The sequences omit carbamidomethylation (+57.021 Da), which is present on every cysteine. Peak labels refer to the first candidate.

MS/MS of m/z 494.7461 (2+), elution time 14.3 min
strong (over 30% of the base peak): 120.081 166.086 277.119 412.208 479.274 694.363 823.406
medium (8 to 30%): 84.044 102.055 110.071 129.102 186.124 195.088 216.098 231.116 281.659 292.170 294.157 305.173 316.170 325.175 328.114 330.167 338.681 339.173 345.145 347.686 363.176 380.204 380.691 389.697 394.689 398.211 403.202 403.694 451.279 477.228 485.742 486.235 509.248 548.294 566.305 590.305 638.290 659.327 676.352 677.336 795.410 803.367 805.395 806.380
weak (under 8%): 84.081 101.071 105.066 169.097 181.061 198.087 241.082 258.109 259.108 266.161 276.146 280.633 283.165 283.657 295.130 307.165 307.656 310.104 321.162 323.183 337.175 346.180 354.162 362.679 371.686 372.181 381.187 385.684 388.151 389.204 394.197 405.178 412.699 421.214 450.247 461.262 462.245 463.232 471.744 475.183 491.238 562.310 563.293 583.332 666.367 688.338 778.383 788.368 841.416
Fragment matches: 166.09 -> y1 +F, 295.13 -> y2 +E, 803.37 -> y7, 186.12 -> b2 +GK, 323.18 -> b3 +H, 380.20 -> b4 +G, 479.27 -> b5 +V, 566.31 -> b6 +S, 283.66 -> b6^2, 694.36 -> b7 +Q, 347.69 -> b7^2, 823.41 -> b8 +E, 412.21 -> b8^2, 277.12 -> y2-H2O, 405.18 -> y3-H2O, 169.10 -> b2-NH3, 305.17 -> b3-H2O, 363.18 -> b4-NH3, 461.26 -> b5-H2O, 462.25 -> b5-NH3, 548.29 -> b6-H2O, 676.35 -> b7-H2O, 677.34 -> b7-NH3, 338.68 -> b7-H2O^2, 339.17 -> b7-NH3^2, 805.40 -> b8-H2O, 806.38 -> b8-NH3, 403.20 -> b8-H2O^2, 403.69 -> b8-NH3^2, 451.28 -> a5, 666.37 -> a7, 795.41 -> a8, 485.74 -> precursor-H2O^2, 486.24 -> precursor-NH3^2, 195.09 -> int. HG, 198.09 -> int. SQ-H2O, 216.10 -> int. SQ, 258.11 -> int. QE, 266.16 -> int. KH, 294.16 -> int. HGV, 381.19 -> int. HGVS, 84.04 -> immonium E-H2O, 84.08 -> immonium K-NH3, 101.07 -> immonium Q, 102.06 -> immonium E, 110.07 -> immonium H, 120.08 -> immonium F
Ranking:
1) GKHGVSQEF - secure, 99%
PTMs: none
Chemical formula: C43H65N13O14
Precursor mass error: +0.3 ppm
Explained intensity: 66%
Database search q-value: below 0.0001
Protein match: Histone H2A (TGME49_261580, A0A125YFR3)
Species: Toxoplasma gondii
Observed mass: 987.478 Da

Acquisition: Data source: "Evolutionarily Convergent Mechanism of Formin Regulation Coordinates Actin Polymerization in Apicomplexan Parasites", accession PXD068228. The specimen is from Toxoplasma gondii ME49. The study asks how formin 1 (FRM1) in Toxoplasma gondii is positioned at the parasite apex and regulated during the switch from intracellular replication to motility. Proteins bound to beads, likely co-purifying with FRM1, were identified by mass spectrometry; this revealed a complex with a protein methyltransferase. Peptides were produced with trypsin as the protease. Source instrument: Orbitrap Eclipse.